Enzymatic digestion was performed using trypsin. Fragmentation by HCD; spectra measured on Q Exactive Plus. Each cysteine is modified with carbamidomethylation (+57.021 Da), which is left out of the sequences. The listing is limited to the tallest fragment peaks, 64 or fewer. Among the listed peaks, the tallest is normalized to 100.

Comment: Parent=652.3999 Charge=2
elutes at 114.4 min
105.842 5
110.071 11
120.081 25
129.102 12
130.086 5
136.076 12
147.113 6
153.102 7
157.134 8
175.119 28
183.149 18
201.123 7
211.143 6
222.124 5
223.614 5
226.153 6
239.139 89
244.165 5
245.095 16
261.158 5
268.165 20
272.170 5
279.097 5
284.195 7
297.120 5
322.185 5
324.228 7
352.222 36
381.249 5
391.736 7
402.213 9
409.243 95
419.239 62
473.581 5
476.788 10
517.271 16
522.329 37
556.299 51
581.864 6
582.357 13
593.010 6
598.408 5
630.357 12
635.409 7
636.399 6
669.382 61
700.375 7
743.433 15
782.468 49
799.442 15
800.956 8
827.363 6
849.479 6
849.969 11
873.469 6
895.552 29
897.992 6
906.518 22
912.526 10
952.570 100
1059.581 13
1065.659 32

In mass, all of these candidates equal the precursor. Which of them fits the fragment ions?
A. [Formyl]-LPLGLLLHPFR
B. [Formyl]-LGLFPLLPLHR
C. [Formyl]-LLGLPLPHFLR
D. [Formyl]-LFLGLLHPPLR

A.

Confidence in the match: fairly high, 90%
Assigned peaks: 110.071 is immonium H | 120.081 is immonium F | 175.119 is y1 | 211.143 is a2 | 239.139 is b2 | 268.165 is internal-PLG | 284.195 is internal-LGL | 322.185 is y2 | 324.228 is a3 | 352.222 is b3 | 381.249 is a4 | 391.736 is y6++ | 402.213 is y3-NH3 | 409.243 is b4 | 419.239 is y3 | 476.788 is y8++ | 522.329 is b5 | 556.299 is y4 | 581.864 is y10++ | 635.409 is b6 | 669.382 is y5 | 782.468 is y6 | 895.552 is y7 | 952.570 is y8 | 1065.659 is y9